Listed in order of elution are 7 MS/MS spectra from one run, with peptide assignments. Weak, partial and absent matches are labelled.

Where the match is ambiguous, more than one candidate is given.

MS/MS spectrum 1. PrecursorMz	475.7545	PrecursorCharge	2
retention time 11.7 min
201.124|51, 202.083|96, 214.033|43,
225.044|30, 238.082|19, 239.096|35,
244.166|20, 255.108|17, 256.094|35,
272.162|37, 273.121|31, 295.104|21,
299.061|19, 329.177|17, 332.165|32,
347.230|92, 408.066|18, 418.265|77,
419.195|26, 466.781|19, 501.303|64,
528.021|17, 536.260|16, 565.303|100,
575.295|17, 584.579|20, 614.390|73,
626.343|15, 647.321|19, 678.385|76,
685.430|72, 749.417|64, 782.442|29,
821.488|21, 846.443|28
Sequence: NSALM(+15.99)AK(+72.02)K
Conf.: moderate
Competing matches: NSALM(+15.99)AKK(+72.02) (very low)
Observed mass: 949.494 Da
Peak identities (top candidate): [(202.08, "b2+"), (244.17, "int AK(+72.02)-CO"), (255.11, "b3-H2O+"), (256.09, "b3-NH3+"), (272.16, "int AK(+72.02)"), (273.12, "b3+"), (332.17, "int ALM(+15.99)"), (347.23, "y2+"), (418.27, "y3+"), (419.20, "int M(+15.99)AK(+72.02)"), (501.30, "y4-CH4SO+"), (565.30, "y4+"), (614.39, "y5-CH4SO+"), (678.39, "y5+"), (685.43, "y6-CH4SO+"), (749.42, "y6+")]

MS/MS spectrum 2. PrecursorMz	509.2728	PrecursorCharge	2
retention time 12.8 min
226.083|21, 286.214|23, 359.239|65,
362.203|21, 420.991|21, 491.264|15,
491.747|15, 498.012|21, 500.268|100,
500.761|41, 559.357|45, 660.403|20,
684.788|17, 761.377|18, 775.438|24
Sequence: QNDTK(+72.02)ALR
Conf.: high
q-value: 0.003
Protein's organism: Homo sapiens
Observed mass: 1016.531 Da
Order taken from the database: Q1-N2, A6-R8
Peak identities: [(226.08, "b2-NH3+"), (359.24, "y3+"), (500.27, "precursor-H2O++"), (500.76, "precursor-NH3++"), (559.36, "y4+"), (660.40, "y5+"), (775.44, "y6+")]

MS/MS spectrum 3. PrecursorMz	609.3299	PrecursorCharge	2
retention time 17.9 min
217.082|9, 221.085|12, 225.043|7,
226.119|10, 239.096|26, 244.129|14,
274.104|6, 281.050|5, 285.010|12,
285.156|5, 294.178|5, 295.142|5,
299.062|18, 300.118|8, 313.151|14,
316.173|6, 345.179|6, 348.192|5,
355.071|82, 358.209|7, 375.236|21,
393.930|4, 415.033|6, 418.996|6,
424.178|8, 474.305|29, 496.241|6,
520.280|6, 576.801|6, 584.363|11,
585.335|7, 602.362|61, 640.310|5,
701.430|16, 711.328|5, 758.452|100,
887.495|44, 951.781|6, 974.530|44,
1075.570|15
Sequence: AATSEGVQVK(+72.02)R
Conf.: high
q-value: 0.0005
Protein's organism: Homo sapiens
Observed mass: 1216.645 Da
Order taken from the database: K10-R11
Peak identities: [(217.08, "int SE"), (226.12, "b3-H2O+"), (244.13, "b3+"), (274.10, "int SEG"), (285.16, "int GVQ"), (313.15, "b4-H2O+"), (358.21, "y2-NH3+"), (375.24, "y2+"), (474.31, "y3+"), (585.34, "y4-NH3+"), (602.36, "y4+"), (701.43, "y5+"), (758.45, "y6+"), (887.50, "y7+"), (974.53, "y8+"), (1075.57, "y9+")]

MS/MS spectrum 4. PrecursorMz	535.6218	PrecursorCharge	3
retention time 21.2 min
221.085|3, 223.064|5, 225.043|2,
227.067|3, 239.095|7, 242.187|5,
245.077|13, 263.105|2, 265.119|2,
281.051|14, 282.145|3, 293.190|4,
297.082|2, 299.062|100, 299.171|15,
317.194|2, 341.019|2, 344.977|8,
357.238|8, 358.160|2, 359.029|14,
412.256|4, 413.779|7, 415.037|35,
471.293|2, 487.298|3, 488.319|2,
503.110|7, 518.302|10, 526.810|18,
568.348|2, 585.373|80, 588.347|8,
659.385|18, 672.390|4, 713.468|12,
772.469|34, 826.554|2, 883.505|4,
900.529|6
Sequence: KVDKLNAAHYSTGK(+72.02) picked at isotope +1
Conf.: very low
Observed mass: 1603.844 Da (M+1 peak)
Peak identities: [(471.29, "b4+")]

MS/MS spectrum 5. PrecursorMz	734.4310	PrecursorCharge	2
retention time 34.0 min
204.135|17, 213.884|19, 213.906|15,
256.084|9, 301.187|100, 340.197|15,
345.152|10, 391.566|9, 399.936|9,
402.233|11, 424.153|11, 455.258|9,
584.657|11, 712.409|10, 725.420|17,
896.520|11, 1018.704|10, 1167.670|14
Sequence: KGATPGK(+72.02)ALVATPGK
Conf.: low
Observed mass: 1466.847 Da
Peak identities: [(204.14, "y2+"), (301.19, "y3+"), (340.20, "b4-H2O+"), (402.23, "y4+"), (455.26, "b5+"), (712.41, "b7+"), (725.42, "precursor-H2O++"), (896.52, "b9+"), (1167.67, "b12+")]

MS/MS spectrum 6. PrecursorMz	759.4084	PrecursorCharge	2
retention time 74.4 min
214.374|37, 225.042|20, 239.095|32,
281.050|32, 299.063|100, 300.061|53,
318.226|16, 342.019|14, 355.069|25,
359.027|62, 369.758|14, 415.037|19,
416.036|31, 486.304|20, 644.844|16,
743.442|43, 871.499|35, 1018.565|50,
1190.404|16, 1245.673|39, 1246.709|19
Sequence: NGTGGLFQGK(+72.02)TPLR
Conf.: low
Observed mass: 1516.802 Da
Peak identities: [(486.30, "y4+"), (743.44, "y6+"), (871.50, "y7+"), (1018.57, "y8+")]

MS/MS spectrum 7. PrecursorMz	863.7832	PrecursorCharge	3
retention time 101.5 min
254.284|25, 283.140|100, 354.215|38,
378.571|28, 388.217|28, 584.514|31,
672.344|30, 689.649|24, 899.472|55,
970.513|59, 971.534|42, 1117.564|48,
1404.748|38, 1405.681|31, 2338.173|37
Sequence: GPQVSSALNLDTSK(+72.02)FAGGLHFSGPK picked at isotope +2
Conf.: low
Observed mass: 2588.328 Da (M+2 peak)
Peak identities: [(283.14, "b3+"), (388.22, "y4+"), (672.34, "y6+"), (899.47, "y9+"), (970.51, "y10+"), (1117.56, "y11+"), (1404.75, "y13+")]

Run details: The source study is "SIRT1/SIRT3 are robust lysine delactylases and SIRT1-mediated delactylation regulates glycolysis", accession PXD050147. Taxon: Homo sapiens. The study asks whether the sirtuins SIRT1 and SIRT3 remove lysine lactylation (Kla) and which proteins they target. Proteins from wild-type, SIRT1 knockout and SIRT3 knockout HepG2 cells were digested, and lactylated or acetylated peptides were enriched with pan-specific antibodies and quantified. Sample details: strain: HepG2; material: cells; health: hepatoblastoma; genotype: wild type; extract: lysine lactylation peptide enrichment (pan anti-Kla). The enzyme used for digestion was trypsin. Peptides were fragmented with HCD and the spectra were recorded on Q Exactive HF.